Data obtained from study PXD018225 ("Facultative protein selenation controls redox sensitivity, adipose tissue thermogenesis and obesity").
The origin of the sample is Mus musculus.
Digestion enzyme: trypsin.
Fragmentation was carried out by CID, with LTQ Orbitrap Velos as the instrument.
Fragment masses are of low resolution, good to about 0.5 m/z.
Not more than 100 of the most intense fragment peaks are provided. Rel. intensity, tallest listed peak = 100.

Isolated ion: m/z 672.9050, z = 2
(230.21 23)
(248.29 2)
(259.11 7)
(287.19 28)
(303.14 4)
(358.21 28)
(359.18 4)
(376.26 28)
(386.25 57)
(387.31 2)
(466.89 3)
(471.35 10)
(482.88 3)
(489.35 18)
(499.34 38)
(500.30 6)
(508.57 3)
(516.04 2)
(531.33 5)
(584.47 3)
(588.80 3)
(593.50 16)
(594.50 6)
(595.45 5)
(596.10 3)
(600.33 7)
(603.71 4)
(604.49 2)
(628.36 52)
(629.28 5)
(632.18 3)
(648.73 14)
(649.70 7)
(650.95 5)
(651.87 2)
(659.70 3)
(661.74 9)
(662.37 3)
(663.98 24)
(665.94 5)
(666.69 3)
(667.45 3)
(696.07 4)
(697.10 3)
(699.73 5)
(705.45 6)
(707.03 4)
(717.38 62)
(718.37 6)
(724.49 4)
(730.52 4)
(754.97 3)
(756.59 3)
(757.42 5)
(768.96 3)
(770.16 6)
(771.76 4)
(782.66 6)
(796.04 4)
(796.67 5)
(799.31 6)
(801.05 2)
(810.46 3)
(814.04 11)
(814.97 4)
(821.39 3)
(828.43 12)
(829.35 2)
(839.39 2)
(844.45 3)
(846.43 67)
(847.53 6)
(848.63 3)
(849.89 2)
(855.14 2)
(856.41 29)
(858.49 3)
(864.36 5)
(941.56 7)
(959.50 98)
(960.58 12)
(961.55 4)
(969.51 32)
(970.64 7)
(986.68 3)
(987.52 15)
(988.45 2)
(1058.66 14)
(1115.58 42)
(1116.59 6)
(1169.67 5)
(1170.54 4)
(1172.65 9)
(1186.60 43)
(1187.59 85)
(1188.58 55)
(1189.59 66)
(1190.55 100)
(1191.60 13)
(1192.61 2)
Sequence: [TMT6plex]-GVIEC[Nethylmaleimide]LK[TMT6plex]
Estimated probability: 99%
Modified residues: a TMT 6/10/11-plex tag on the N-terminus, N-ethylmaleimide on C5 and a TMT 6/10/11-plex tag on K7; Calculated mass: 1343.7889 Da; Error: +4.9 ppm; Share of listed intensity explained: 47%; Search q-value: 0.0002; Organism: Mus musculus; Neutral mass: 1343.795 Da; Order not fixed by the main ion series: none
Fragment annotation:
- 259.11: a1
- 287.19: b1
- 358.21: a2 or y1-H2O
- 376.26: y1
- 386.25: b2
- 387.31: b2 M+1
- 471.35: a3 or y2-H2O
- 489.35: y2
- 499.34: b3
- 500.30: b3 M+1
- 600.33: a4
- 628.36: b4
- 629.28: b4 M+1
- 663.98: p-H2O^2+
- 717.38: y3
- 718.37: y3 M+1
- 828.43: y4-H2O or a5
- 846.43: y4
- 847.53: y4 M+1
- 856.41: b5
- 959.50: y5
- 960.58: y5 M+1
- 969.51: b6
- 970.64: b6 M+1
- 1058.66: y6